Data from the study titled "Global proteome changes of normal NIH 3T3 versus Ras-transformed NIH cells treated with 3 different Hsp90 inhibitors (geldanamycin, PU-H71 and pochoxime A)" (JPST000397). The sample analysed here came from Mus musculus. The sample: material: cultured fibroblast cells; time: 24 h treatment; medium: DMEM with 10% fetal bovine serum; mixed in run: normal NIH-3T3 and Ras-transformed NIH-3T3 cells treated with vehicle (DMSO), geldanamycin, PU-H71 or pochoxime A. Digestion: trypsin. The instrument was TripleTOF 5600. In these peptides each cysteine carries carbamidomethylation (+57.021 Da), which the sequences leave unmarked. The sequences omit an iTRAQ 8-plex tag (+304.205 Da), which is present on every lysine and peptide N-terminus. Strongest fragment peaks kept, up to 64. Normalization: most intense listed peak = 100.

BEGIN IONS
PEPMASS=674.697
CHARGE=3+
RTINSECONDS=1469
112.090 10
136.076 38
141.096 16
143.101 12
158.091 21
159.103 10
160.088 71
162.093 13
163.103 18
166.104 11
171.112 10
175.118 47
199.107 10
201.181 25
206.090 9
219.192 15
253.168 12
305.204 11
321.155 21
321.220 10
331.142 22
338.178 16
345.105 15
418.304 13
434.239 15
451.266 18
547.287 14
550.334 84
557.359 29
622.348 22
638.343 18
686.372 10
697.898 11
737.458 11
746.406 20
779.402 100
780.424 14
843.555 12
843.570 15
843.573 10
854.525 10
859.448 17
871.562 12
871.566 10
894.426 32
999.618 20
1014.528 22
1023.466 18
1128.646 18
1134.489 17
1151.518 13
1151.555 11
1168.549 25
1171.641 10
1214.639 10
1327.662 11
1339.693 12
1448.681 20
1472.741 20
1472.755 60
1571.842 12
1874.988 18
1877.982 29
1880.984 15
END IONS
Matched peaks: 175.12 y1+ +R, 338.18 y2+ +Y, 451.27 y3+ +I, 550.33 y4+ +V, 779.40 y7+ +GGD, 894.43 y8+ +D, 1023.47 y9+ +E, 1151.52 y10+ +Q, 1448.68 y13+ +PTV, 418.30 b1+ +I, 871.57 b5+, 999.62 b6+ +Q, 1128.65 b7+ +E, 622.35 b8++ +D, 1472.76 b11+ +GGD, 1571.84 b12+ +V, 158.09 y1-NH3+, 321.16 y2-NH3+, 434.24 y3-NH3+, 1134.49 y10-NH3+, 557.36 b2-NH3+, 854.53 b5-NH3+, 1339.69 b10-H2O+, 843.57 a5+, 171.11 PT-CO internal, 199.11 PT internal, 345.11 DGGD internal, 136.08 imm. Y
Top hit: IRPTVQEDGGDVIYR - very high
PTMs: only the fixed ones
Molecular formula: C81[13C]7H144N25[15N]O28
Explained intensity: 55%
Cleavages seen: 10 of 14
Neutral mass: 2021.069 Da